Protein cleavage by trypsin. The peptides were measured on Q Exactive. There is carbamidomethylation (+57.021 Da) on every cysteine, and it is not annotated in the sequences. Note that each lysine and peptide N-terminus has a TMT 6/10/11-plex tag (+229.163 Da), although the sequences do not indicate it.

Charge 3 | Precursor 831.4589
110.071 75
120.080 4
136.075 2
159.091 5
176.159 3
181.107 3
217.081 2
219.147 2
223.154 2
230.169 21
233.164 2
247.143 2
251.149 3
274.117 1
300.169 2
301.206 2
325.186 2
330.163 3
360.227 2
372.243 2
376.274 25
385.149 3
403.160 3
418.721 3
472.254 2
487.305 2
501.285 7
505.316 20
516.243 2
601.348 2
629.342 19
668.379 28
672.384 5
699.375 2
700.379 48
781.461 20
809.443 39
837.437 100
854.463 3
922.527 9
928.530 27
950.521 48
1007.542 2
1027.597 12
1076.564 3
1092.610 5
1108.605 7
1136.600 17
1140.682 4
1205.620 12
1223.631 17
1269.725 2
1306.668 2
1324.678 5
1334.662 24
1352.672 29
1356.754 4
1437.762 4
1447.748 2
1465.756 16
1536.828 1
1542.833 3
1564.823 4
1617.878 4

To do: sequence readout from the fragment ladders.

The precursor appears at m/z 831.4589 with charge 3+; its neutral mass is 2491.355 Da.

y series, read from the C-terminus, starting from water plus a proton (19.018):
y1 376.274: +357.256 = K(+229.16)
y2 505.316: +129.042 = E
y3 668.379: +163.063 = Y
y4 781.461: +113.082 = L/I
y5 928.530: +147.069 = F
y6 1027.597: +99.067 = V
y7 1140.682: +113.085 = L/I
y8 1269.725: +129.043 = E
y9 1356.754: +87.029 = S
y10 1542.833: +186.079 = W
Remaining mass between the last y ion and MH+: 949.53 = a gap, left open

Here is the b series, read from the N-terminus and starting from a proton (1.007):
b1 301.206: +300.199 = A with the terminal +229.16
b2 372.243: +71.037 = A
b3 501.285: +129.042 = E
b4 629.342: +128.057 = Q
b5 700.379: +71.037 = A
b6 837.437: +137.058 = H
b7 950.521: +113.084 = L/I
b8 1136.600: +186.079 = W
b9 1223.631: +87.031 = S
b10 1352.672: +129.041 = E
b11 1465.756: +113.084 = L/I
b12 1564.823: +99.067 = V

It matches AAEQAHLWSELVFLYEK, which is 2491.352 Da by calculation. The ladders do not distinguish L from I.

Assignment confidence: 99%
Fragment assignments: 110.071 imm. H | 120.080 imm. F | 136.075 imm. Y | 159.091 imm. W | 217.081 SE internal | 219.147 VF-CO internal | 223.154 HL-CO internal | 230.169 tag ion | 247.143 VF internal | 251.149 HL internal | 274.117 WS internal | 300.169 LW internal | 301.206 b1 | 330.163 SEL internal | 360.227 LVF internal | 372.243 b2 | 376.274 y1 | 385.149 WSE-H2O internal | 403.160 WSE internal | 487.305 y2-H2O | 501.285 b3 | 505.316 y2 | 516.243 LWSE internal | 601.348 a4 | 629.342 b4 | 668.379 y3 | 672.384 a5 | 700.379 b5 | 781.461 y4 | 809.443 a6 | 837.437 b6 | 922.527 a7 | 928.530 y5 | 950.521 b7 | 1027.597 y6 | 1108.605 a8 | 1136.600 b8 | 1140.682 y7 | 1205.620 b9-H2O | 1223.631 b9 | 1269.725 y8 | 1324.678 a10 | 1334.662 b10-H2O | 1352.672 b10 | 1356.754 y9 | 1437.762 a11 | 1447.748 b11-H2O | 1465.756 b11 | 1536.828 a12 | 1542.833 y10 | 1564.823 b12